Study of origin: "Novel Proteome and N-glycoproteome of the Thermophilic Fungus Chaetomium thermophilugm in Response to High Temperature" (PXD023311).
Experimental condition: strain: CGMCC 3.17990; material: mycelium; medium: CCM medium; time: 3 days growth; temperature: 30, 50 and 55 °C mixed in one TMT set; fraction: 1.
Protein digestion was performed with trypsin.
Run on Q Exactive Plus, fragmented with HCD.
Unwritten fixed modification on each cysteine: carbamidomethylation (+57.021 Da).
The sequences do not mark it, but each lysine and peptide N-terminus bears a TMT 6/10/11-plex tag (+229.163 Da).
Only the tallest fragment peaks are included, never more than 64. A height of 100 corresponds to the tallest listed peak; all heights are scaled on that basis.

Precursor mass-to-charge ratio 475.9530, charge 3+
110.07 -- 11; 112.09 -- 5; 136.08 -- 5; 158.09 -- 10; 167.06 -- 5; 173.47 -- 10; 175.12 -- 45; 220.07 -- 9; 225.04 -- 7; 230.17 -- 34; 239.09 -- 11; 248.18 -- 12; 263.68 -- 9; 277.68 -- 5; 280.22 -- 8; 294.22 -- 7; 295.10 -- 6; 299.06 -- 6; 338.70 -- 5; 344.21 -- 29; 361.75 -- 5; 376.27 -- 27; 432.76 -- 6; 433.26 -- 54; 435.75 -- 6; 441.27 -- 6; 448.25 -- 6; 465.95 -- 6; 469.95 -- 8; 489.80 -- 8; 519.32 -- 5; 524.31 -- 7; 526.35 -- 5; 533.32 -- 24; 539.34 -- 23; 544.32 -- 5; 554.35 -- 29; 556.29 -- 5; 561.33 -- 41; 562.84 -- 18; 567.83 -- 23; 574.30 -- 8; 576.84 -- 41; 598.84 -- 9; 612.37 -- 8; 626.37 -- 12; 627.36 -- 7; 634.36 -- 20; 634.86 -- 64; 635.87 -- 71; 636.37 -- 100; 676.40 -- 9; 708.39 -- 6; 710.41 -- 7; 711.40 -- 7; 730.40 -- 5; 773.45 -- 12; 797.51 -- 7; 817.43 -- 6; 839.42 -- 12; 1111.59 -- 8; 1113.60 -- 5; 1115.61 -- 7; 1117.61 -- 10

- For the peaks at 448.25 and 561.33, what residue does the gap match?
  Observed difference: 113.08. Matching residue: leucine or isoleucine (L/I). Residue mass: 113.08.

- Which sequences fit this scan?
  KYDLSSVR
Estimated confidence: 99%
Other candidates: none found

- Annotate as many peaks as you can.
  m/z 112.09: imm(R-17)
m/z 136.08: imm(Y)
m/z 158.09: y1-17
m/z 175.12: y1
m/z 230.17: tag ion
m/z 294.22: b1^2+
m/z 433.26: b3^2+
m/z 448.25: y4
m/z 469.95: precursor-18^3+
m/z 489.80: b4^2+
m/z 524.31: b5-18^2+
m/z 533.32: b5^2+
m/z 561.33: y5
m/z 567.83: b6-18^2+
m/z 576.84: b6^2+
m/z 626.37: b7^2+
m/z 839.42: y7

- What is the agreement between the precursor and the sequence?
  Theoretical m/z = 475.9537, thus error = -1.5 ppm.